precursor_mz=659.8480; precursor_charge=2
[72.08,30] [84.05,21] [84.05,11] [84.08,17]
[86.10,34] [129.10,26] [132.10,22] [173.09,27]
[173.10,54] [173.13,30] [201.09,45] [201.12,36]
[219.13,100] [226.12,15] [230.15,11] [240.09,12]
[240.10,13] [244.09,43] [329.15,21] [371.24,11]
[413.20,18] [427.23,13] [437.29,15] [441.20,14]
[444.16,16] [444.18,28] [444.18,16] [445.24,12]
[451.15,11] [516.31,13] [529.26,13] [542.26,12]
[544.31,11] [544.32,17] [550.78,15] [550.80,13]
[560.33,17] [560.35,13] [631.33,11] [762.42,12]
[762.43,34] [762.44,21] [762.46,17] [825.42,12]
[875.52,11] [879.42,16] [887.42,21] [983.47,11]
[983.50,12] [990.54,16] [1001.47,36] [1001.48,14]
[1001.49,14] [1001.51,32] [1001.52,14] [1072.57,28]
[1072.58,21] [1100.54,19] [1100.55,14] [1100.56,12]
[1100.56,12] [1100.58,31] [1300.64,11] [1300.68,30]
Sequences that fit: {"AEQDLTTKNVSI": "99%"}
Modifications: none
Formula: C55H95N15O22
Calculated mass: 1317.6776 Da
Precursor mass error: +2.9 ppm
Matched intensity: 36%
Bond coverage: 8 of 11
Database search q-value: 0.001
Precursor neutral mass: 1317.681 Da
Order not shown by the fragments: A1-E2, K8-N9
Peaks accounted for: imm E-H2O = 84.05 | y1 = 132.10 | b2 = 201.09 | y2-H2O = 201.12 | y2 = 219.13 | b3 = 329.15 | b4 = 444.18 | TTKN internal = 445.24 | b10++ = 550.78 | y10-H2O++ = 550.80 | y5 = 560.35 | y7 = 762.43 | y8 = 875.52 | b9-H2O = 983.47 | y9 = 990.54 | b9 = 1001.49 | a10 = 1072.57 | b10 = 1100.56 | y10-H2O = 1100.58

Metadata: Organism: Homo sapiens. Non-denaturing cell lysis, MHC class I immunoaffinity purification with pan-HLA class I antibody W6/32, acid elution of peptides, fractionation into 9 peptide pools per line; DDA on a SCIEX TripleTOF 5600+. Conditions of this sample: strain: LCL 721.220; material: B-lymphoblast cell line; genotype: HLA-B*44:05 with tapasin; extract: MHC class I immunoaffinity purified peptides, acid eluted; fraction: 2. No protease step here; the peptides were measured undigested. Mass spectrometer: TripleTOF 5600.